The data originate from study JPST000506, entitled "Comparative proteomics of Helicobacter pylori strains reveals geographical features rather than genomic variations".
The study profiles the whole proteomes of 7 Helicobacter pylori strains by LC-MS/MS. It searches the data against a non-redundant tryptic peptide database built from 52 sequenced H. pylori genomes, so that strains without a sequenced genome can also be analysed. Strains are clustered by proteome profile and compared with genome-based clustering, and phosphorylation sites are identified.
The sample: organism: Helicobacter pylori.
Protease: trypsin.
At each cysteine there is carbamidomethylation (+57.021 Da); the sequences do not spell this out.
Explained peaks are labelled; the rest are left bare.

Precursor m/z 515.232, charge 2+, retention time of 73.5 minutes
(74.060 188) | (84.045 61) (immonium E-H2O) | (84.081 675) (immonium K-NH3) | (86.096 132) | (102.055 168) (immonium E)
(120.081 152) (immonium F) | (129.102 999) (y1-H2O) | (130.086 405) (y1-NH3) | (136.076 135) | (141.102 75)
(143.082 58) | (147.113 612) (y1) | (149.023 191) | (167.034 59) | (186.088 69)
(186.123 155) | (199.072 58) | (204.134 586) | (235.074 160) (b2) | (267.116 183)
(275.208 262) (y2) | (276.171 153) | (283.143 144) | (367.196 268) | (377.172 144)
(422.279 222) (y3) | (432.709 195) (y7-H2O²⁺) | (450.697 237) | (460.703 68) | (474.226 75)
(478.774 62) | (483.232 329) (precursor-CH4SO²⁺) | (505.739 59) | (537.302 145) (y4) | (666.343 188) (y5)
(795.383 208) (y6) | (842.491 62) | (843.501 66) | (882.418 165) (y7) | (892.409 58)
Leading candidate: M[Oxidation]SEEDFKK
How sure: very strong, 99%
Chemical formula: C43H68N10O17S; Theoretical neutral mass: 1028.4485 Da; Bond coverage: 7 of 7; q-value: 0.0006; Precursor neutral mass: 1028.449 Da; Order taken from the database: none